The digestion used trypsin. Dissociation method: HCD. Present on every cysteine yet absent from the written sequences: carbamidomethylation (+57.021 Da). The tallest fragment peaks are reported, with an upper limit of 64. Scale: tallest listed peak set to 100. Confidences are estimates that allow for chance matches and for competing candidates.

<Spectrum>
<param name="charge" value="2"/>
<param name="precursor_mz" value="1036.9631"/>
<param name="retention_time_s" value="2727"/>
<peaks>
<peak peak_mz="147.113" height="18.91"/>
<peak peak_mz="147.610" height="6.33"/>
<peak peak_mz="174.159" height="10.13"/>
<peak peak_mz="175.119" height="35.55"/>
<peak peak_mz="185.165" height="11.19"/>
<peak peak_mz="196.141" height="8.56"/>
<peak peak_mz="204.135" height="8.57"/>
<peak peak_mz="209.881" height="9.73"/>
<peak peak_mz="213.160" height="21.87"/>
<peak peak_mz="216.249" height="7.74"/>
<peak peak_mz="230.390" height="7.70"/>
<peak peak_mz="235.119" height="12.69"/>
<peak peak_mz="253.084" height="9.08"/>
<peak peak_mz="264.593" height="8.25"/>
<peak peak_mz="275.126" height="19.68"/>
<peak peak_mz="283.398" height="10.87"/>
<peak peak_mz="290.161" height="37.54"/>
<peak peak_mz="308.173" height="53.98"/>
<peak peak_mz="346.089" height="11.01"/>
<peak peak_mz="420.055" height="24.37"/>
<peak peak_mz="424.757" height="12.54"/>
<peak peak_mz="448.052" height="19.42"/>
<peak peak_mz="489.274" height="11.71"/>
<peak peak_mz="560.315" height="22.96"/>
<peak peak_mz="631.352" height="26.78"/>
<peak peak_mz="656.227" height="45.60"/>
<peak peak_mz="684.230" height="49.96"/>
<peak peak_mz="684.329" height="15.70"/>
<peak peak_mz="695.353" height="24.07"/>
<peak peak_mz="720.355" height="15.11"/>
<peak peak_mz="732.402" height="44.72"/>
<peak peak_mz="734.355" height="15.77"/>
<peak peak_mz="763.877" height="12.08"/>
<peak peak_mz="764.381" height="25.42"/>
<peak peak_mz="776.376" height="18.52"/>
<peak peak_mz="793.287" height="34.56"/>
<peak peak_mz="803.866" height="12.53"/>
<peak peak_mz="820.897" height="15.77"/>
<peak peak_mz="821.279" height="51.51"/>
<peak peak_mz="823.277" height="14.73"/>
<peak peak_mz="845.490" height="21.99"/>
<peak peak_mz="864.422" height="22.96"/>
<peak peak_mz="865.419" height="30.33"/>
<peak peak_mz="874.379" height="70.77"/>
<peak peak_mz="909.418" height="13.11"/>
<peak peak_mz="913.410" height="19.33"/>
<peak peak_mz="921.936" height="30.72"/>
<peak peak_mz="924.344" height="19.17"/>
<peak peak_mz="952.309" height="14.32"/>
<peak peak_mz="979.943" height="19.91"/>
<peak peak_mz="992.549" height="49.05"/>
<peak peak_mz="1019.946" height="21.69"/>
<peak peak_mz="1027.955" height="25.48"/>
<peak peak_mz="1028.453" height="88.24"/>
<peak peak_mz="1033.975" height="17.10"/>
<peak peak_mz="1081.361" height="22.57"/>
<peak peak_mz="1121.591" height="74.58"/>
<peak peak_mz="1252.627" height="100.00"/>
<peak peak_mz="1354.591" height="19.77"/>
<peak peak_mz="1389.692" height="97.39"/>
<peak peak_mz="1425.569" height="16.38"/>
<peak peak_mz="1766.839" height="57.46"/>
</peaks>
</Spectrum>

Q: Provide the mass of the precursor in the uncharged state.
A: 2071.912 Da = 2 × (m/z − 1.00728).

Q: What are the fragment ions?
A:
ion	m/z
y(1)	175.119
y(4)	489.274
y(5)	560.315
y(6)	631.352
y(7)	732.402
y(8)	845.490
y(9)	992.549
y(10)	1121.591
y(11)	1252.627
y(12)	1389.692
y(12)(2+)	695.353
y(13)(2+)	763.877
y(14)(2+)	820.897
y(15)(2+)	864.422
y(16)(2+)	921.936
b(3)	346.089
b(6)	684.230
b(7)	821.279
b(8)	952.309
b(9)	1081.361
y(16)-NH3(2+)	913.410
a(6)	656.227
a(7)	793.287
precursor-H2O(2+)	1027.955
precursor-NH3(2+)	1028.453
int. HH	275.126

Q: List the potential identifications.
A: DDDSNHHMEFITAASNLR 0.99

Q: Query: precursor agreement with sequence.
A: The m/z should be 1036.9582 in theory, so the error is +4.8 ppm.

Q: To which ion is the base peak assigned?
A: The ion y(11) accounts for m/z 1252.627: the last 11 residues (MEFITAASNLR), charge 1+.